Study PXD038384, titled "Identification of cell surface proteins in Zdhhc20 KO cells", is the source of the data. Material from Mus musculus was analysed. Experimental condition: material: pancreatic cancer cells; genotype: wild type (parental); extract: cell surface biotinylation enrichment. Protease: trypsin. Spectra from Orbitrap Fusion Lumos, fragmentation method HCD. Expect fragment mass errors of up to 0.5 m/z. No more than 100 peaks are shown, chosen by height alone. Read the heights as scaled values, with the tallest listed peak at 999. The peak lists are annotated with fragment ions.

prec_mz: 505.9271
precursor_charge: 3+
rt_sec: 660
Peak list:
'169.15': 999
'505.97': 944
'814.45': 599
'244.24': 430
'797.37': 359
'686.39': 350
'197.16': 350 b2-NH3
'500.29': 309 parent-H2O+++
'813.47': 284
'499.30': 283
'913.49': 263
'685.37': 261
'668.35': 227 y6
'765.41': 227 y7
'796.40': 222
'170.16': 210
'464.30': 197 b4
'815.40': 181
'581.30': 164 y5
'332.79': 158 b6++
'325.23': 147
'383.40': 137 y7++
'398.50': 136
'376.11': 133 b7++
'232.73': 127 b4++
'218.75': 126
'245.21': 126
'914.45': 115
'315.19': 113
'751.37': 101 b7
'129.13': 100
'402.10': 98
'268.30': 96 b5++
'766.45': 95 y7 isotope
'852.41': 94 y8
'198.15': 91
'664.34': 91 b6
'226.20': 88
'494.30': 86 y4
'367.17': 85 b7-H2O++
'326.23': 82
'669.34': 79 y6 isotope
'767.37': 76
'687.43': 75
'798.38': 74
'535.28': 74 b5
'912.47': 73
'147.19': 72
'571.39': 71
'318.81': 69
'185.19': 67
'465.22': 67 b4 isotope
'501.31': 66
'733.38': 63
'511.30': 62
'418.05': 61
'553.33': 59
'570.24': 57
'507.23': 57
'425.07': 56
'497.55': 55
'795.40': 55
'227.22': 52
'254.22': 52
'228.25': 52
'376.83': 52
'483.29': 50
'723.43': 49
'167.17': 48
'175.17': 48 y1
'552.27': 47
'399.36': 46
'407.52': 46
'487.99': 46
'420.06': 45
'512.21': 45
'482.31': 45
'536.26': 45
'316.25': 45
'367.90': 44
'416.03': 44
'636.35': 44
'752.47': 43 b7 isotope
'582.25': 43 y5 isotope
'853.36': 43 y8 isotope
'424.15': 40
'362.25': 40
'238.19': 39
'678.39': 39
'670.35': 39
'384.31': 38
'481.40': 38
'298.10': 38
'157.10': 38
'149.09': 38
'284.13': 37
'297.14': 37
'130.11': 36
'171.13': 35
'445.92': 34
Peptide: GRLHAESPSSGVYR
How sure: 0.99
Next best: none
Mods: none | Chemical formula: C64H102N22O21 | Precursor error: +0.3 ppm | Share of listed intensity explained: 25% | Bonds covered: 8 of 13 | Neutral mass: 1514.759 Da